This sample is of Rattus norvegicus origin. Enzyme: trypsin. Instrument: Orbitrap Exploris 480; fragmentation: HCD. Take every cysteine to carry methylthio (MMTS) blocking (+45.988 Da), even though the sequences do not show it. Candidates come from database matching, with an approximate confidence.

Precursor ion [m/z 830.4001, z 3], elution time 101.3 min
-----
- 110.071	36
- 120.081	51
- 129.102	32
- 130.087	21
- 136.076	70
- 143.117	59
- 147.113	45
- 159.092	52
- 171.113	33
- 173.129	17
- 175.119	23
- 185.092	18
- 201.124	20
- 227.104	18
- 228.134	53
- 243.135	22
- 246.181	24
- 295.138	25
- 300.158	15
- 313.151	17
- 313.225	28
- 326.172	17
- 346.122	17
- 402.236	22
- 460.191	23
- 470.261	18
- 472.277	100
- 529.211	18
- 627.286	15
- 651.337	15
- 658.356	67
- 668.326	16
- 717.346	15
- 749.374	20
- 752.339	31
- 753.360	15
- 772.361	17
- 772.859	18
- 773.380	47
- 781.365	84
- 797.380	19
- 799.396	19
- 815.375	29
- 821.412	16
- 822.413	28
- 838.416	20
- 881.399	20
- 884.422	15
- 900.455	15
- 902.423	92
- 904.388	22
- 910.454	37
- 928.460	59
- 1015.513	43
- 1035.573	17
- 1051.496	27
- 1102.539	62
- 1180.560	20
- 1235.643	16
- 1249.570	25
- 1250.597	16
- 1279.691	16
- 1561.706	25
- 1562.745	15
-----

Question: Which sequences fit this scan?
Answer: GLGLESEELPSQM(+15.99)SIEDWPEVK
Match confidence: firm, 99%

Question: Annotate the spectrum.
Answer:
* 129.102 = y1-H2O
* 130.087 = y1-NH3
* 143.117 = a2
* 147.113 = y1
* 159.092 = imm. W
* 171.113 = b2
* 173.129 = internal SI-CO
* 185.092 = internal PS
* 201.124 = internal SI
* 227.104 = internal PE
* 228.134 = b3
* 243.135 = internal LE
* 246.181 = y2
* 295.138 = internal PSQ-H2O
* 313.151 = internal PSQ
* 326.172 = internal PEV
* 346.122 = internal ESE
* 470.261 = b5
* 472.277 = y4
* 658.356 = y5
* 668.326 = b7-H2O
* 772.361 = y13-H2O 2+
* 772.859 = y13-H2O 2+ iso1
* 773.380 = y6
* 781.365 = y13 2+
* 815.375 = b8
* 884.422 = y7-H2O
* 902.423 = y7
* 910.454 = b9-H2O
* 928.460 = b9
* 1015.513 = y8
* 1102.539 = y9
* 1249.570 = y10
* 1561.706 = y13

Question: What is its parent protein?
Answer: Alpha-methylacyl-CoA racemase (Amacr, Q7TP08), residues 319 to 340.

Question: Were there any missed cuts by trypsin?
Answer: No missed cleavages.

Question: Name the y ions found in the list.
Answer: y1, y2, y4, y5, y6, y7, y8, y9, y10 and y13.